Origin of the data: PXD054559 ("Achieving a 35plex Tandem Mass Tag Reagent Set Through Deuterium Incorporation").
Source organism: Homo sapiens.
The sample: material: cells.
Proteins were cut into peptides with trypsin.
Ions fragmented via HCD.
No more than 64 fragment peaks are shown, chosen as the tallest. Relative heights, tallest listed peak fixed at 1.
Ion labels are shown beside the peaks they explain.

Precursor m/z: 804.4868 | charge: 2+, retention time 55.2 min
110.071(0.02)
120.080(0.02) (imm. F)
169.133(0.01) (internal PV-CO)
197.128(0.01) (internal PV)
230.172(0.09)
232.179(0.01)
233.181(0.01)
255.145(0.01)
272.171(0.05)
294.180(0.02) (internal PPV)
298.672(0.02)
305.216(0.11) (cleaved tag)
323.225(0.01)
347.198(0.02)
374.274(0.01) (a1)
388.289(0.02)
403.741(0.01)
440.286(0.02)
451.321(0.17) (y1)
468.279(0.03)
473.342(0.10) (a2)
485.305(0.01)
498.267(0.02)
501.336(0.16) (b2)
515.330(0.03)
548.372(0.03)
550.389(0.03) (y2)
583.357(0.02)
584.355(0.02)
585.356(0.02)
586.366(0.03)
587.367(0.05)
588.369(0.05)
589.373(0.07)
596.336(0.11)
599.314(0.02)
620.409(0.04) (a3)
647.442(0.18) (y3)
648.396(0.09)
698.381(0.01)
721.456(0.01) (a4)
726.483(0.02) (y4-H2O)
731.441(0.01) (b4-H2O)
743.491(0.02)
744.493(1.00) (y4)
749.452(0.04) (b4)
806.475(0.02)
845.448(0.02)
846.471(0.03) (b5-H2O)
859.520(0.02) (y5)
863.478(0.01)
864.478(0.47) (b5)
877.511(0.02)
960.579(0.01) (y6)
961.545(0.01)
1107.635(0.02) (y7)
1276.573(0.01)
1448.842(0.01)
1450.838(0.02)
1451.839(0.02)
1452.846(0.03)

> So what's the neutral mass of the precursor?
1606.959 Da [(m/z − 1.00728) × 2].

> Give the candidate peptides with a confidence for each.
[TMTpro]-PVFTDPPVK[TMTpro]
Match confidence: very high, 99%
Competing matches: none in contention

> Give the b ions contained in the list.
b2, b4 and b5.

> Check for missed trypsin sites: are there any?
No.